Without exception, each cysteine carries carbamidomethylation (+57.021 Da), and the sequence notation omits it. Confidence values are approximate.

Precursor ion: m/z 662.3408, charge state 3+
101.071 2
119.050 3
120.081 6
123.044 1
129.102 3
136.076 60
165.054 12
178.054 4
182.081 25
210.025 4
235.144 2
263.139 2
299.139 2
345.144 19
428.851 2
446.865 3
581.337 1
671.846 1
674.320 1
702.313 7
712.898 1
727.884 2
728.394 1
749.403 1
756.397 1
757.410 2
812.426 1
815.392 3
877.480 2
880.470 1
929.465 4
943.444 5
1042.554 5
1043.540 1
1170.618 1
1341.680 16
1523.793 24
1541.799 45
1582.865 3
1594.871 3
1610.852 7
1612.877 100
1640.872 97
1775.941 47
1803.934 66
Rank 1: GSDRGASALQLERISVYY
Reliability: high, 99%
Lower-ranked matches: none found
PTMs: none | Molecular formula: C86H137N25O29 | Precursor error: -0.4 ppm | Matched intensity: 89% | Backbone bonds with an ion: 9 of 17 | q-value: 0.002 | Protein's organism: Homo sapiens | Observed mass: 1984.001 Da
Fragment assignments: 101.071 [imm(Q)] | 136.076 [imm(Y)] | 182.081 [y_1] | 235.144 [internal VY-CO] | 263.139 [internal VY] | 345.144 [y_2] | 674.320 [a_8] | 702.313 [b_8] | 727.884 [b_14++] | 812.426 [b_16-NH3++] | 815.392 [b_9] | 929.465 [y_7] | 943.444 [b_10] | 1042.554 [y_8] | 1170.618 [y_9] | 1341.680 [b_13] | 1523.793 [b_15-H2O] | 1541.799 [b_15] | 1612.877 [a_16] | 1640.872 [b_16] | 1775.941 [a_17] | 1803.934 [b_17]

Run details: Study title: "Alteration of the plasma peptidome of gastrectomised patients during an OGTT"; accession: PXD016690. Species of origin: Homo sapiens. Recorded for this sample: material: blood plasma; extract: acetonitrile precipitation and HLB solid-phase extraction (peptides). Enzyme field: none; sample not digested. Instrument = Q Exactive.